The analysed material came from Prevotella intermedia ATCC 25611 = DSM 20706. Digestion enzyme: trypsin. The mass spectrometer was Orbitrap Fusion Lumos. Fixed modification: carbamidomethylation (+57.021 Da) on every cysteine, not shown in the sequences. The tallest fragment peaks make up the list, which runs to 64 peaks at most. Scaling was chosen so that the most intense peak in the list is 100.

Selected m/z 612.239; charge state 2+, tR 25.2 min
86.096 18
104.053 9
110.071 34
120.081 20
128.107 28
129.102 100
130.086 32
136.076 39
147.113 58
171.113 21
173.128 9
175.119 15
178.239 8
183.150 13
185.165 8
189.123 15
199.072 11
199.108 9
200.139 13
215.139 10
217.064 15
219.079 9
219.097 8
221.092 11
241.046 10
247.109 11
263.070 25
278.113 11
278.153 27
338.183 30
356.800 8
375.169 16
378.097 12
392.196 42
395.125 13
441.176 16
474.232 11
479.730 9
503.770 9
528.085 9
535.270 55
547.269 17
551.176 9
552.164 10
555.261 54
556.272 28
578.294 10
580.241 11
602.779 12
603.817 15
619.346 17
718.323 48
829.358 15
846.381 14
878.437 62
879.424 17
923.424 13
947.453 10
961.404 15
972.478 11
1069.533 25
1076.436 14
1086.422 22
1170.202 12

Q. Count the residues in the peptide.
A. Number of residues: 9.

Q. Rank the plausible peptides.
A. M[Oxidation]DDQYYNMK, 99%

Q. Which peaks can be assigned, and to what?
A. 129.10 is y1-H2O | 147.11 is y1 | 555.26 is y4 | 718.32 is y5 | 392.20 is y3 | 136.08 is imm. Y | 130.09 is y1-NH3 | 278.15 is y2 | 263.07 is b2 | 375.17 is y3-NH3 | 441.18 is int YYN | 961.40 is y7 | 829.36 is y6-NH3 | 1076.44 is y8 | 846.38 is y6 | 378.10 is b3 | 199.07 is b2-CH4SO | 580.24 is parent-CH4SO++ | 104.05 is imm. M

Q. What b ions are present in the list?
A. b2 and b3.

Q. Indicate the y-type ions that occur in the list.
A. y1, y2, y3, y4, y5, y6, y7 and y8.

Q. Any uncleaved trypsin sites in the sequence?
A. No missed sites.

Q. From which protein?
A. Peptidase T (pepT, A0A2D3NDN6), residues 313 to 321.